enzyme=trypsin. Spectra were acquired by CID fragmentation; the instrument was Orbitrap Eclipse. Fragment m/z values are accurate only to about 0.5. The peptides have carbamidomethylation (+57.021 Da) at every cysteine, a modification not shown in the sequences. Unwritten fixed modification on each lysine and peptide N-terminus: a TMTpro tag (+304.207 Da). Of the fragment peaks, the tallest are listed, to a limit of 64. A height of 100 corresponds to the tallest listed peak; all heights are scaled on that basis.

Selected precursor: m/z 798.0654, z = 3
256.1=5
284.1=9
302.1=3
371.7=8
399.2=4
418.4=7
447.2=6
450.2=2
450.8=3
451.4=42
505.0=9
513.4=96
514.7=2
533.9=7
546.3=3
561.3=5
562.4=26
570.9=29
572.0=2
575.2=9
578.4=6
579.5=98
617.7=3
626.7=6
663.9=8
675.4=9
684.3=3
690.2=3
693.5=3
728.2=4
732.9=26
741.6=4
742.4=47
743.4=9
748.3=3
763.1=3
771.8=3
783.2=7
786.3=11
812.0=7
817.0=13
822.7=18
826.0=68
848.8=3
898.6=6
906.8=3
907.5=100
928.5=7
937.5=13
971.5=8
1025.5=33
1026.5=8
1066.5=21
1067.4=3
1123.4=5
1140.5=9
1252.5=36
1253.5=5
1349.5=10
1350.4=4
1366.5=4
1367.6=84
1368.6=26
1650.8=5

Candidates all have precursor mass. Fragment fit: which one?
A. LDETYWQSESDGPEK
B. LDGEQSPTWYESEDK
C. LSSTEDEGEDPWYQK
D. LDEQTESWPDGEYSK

Option C. Matched b and y ions stand at 3 for A, 3 for B, 22 for C and 2 for D.

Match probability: 0.99
Interpreted peaks: {"y1": 451.4, "y2": 579.5, "y3": 742.4, "y3++": 371.7, "y4": 928.5, "y5": 1025.5, "y5++": 513.4, "y6": 1140.5, "y6++": 570.9, "y8++": 663.9, "y9++": 728.2, "y10++": 786.3, "b1": 418.4, "b4": 693.5, "b5": 822.7, "b6": 937.5, "b7": 1066.5, "b7++": 533.9, "b8": 1123.4, "b9": 1252.5, "b10": 1367.6, "b10++": 684.3, "b11++": 732.9, "b12": 1650.8, "b12++": 826.0, "b13++": 907.5, "b14++": 971.5, "y2-H2O": 561.3, "b9-H2O++": 617.7, "b10-H2O": 1349.5, "b12-H2O++": 817.0, "b13-H2O++": 898.6, "b8++ or y2-NH3": 562.4, "b4-H2O or b10-H2O++": 675.4, "y3 13C": 743.4, "y5 13C": 1026.5, "b7 13C": 1067.4, "b9 13C": 1253.5, "b10-H2O 13C": 1350.4, "b10 13C": 1368.6}